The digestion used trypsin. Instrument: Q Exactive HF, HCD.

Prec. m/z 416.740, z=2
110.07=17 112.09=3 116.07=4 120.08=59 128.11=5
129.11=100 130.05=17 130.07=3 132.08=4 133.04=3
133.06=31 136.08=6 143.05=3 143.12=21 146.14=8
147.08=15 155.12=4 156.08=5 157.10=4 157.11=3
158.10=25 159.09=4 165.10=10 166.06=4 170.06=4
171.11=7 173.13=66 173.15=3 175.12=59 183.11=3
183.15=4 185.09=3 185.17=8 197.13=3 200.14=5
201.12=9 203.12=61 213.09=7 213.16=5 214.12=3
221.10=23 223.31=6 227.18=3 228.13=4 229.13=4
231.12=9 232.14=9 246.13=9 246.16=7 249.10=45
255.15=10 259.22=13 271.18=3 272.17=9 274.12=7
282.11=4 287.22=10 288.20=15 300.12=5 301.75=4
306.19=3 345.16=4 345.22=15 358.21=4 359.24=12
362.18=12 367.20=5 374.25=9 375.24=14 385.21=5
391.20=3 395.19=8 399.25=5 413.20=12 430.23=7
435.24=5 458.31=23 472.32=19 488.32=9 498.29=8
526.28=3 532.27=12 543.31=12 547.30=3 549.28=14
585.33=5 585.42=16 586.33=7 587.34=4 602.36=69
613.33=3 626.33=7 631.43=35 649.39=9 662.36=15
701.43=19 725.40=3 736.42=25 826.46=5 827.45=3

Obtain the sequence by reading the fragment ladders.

The precursor has m/z 416.740 and charge 2+, which gives a neutral mass of 831.465 Da.

The y ladder begins at 19.018 (water plus a proton) and is read from the C-terminus:
y1 175.12: +156.10 = R
y2 288.20: +113.08 = L/I
y3 375.24: +87.04 = S
y4 488.32: +113.08 = L/I
y5 602.36: +114.04 = N
y6 701.43: +99.07 = V
Between the last y ion and the whole peptide (MH+): 131.04 = M

b ions, from the N-terminus, starting at a proton (1.007):
b2 231.12: +230.11 = maybe M + V; order not shown
b3 345.16: +114.04 = N

Matched peptide: MVNISLR. Calculated mass: 831.464 Da. The steps do not tell L from I, so the letters chosen there are not shown by the ladders.

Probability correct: 0.99
Marked peaks: 175.12: y1 | 288.20: y2 | 375.24: y3 | 488.32: y4 | 602.36: y5 | 701.43: y6 | 231.12: b2 | 345.16: b3 | 157.11: y1-18 | 271.18: y2-17 | 358.21: y3-17 | 585.33: y5-17 | 203.12: a2 | 112.09: immonium R-17